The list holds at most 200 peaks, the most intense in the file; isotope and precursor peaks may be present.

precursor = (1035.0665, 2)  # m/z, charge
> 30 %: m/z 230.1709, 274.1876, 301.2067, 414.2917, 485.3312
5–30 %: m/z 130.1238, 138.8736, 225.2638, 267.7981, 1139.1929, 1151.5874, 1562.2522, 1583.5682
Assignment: [TMT6plex]-ALAC[Carbamidomethyl]PPGSLETLQLDVR (90%)
PTMs: a TMT 6/10/11-plex tag on the N-terminus and carbamidomethylation on C4
Precursor error: -0.3 ppm
Explained intensity: 55%
Bonds covered: 4 of 16
Measured neutral mass: 2068.118 Da
Residues the ladder does not order: C4-D15, V16-R17
Fragment ions: {"274.1876": "y2", "414.2917": "b2", "230.1709": "cleaved tag", "301.2067": "b1", "485.3312": "b3"}

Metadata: organism=Homo sapiens. Sample conditions: material: lysate mix of HEK293, K-562, HepG2 cells and placenta; method: kinobeads pull-down, TMT labelled. Protein digestion was performed with trypsin.